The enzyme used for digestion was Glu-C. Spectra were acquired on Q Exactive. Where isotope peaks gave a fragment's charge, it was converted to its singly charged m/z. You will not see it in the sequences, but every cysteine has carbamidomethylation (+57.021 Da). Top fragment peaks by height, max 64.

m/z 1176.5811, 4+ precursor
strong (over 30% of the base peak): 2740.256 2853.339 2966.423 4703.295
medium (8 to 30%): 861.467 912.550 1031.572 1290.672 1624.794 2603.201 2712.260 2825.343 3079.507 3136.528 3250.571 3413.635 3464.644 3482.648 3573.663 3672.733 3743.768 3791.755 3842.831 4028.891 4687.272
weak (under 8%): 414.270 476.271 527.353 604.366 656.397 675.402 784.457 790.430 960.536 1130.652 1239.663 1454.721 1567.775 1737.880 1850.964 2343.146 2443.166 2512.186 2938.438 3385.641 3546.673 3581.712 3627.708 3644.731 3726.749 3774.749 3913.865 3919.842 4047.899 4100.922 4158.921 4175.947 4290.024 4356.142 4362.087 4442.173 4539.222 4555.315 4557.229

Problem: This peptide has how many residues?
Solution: Its length is 40 residues.

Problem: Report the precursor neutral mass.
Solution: That works out to 4702.295 Da: (m/z − 1.00728) × 4.

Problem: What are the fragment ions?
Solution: b_4 = 414.27 | y_4 = 476.27 | b_5 = 527.35 | y_5 = 604.37 | b_6 = 656.40 | y_6 = 675.40 | b_7 = 784.46 | y_7 = 790.43 | y_8 = 861.47 | b_8 = 912.55 | y_9 = 960.54 | y_10 = 1031.57 | b_11 = 1239.66 | y_12 = 1290.67 | y_14 = 1567.78 | y_15 = 1624.79 | y_16 = 1737.88 | y_17 = 1850.96 | b_20 = 2443.17 | b_21 = 2603.20 | a_22 = 2712.26 | b_22 = 2740.26 | a_23 = 2825.34 | b_23 = 2853.34 | a_24 = 2938.44 | b_24 = 2966.42 | b_25 = 3079.51 | b_26 = 3136.53 | b_27 = 3250.57 | a_28 = 3385.64 | b_28 = 3413.64 | y_29 = 3464.64 | b_29 = 3573.66 | a_30 = 3644.73 | b_30 = 3672.73 | b_31-NH3 = 3726.75 | b_31 = 3743.77 | y_32-NH3 = 3774.75 | y_32 = 3791.76 | b_32 = 3842.83 | b_33 = 3913.87 | y_33 = 3919.84 | b_34 = 4028.89 | y_34 = 4047.90 | y_35-H2O = 4158.92 | y_36 = 4290.02 | b_37 = 4356.14 | b_39-NH3 = 4539.22 | precursor = 4703.30

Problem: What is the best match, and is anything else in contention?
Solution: LTKALEQKPDDAQYYCQRAYCHILLGNYCVAVADAKKSLE (secure, 99%)

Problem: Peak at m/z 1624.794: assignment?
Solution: The annotation at m/z 1624.794 is y_15, which stands for the last 15 residues (GNYCVAVADAKKSLE), charge 1+.

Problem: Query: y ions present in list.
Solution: y4, y5, y6, y7, y8, y9, y10, y12, y14, y15, y16, y17, y29, y32, y33, y34 and y36.

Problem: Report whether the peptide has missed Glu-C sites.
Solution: 1: after E6.

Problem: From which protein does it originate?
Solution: Protein SGT1 homolog (SUGT1, Q9Y2Z0), residues 34 to 73.